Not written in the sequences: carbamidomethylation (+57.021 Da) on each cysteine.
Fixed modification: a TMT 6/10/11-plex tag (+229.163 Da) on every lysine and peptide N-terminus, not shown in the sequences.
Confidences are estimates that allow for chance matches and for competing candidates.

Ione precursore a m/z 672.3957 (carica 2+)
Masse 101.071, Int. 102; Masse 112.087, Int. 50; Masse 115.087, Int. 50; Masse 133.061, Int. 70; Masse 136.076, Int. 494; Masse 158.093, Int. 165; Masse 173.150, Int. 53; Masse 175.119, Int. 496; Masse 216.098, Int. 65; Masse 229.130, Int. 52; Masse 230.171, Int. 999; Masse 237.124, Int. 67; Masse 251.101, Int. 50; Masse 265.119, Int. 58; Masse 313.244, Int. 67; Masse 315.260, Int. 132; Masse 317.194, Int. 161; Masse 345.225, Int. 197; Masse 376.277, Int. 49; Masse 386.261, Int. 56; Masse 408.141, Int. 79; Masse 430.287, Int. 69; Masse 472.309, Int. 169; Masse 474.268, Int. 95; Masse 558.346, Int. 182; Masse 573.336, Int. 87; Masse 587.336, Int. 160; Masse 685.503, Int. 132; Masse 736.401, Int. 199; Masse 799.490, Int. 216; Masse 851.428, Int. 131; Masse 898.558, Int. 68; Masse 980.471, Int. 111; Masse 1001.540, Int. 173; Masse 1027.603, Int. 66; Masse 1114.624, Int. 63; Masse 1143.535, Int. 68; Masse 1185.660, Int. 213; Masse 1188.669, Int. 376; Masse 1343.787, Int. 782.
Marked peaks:
175.119 y1
317.194 y3
1001.540 y9
430.287 b2
558.346 b3
799.490 b5
898.558 b6
1027.603 b7
158.093 y1-17
229.130 y2-17
315.260 a1
1343.787 precursor
101.071 immonium Q
112.087 immonium R-17
230.171 intact tag
Sequence: LSQLQVEAAR (prob. 99%)
Modifications: only the fixed ones
Formula: C55[13C]4H103N16[15N]O18
Precursor error: -0.2 ppm
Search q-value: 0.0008
Protein match: RNA-binding protein 27 (RBM27, Q9P2N5)
Location: 926-935
Protein's organism: Homo sapiens
Neutral mass: 1342.777 Da

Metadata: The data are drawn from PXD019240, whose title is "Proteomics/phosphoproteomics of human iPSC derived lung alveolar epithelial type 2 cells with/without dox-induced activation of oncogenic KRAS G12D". Biological source: Homo sapiens. Sample conditions: strain: iPSC line with NKX2-1 GFP and SFTPC tdTomato reporters; material: iPSC-derived alveolar epithelial type 2 cells; genotype: doxycycline-inducible KRAS G12D in AAVS1; extract: whole proteome; tmt mix: doxycycline vs vehicle. Proteolysis was carried out with trypsin. Measurements were performed with Q Exactive HF-X as the instrument. Note that fragments of known charge are reported as if singly charged.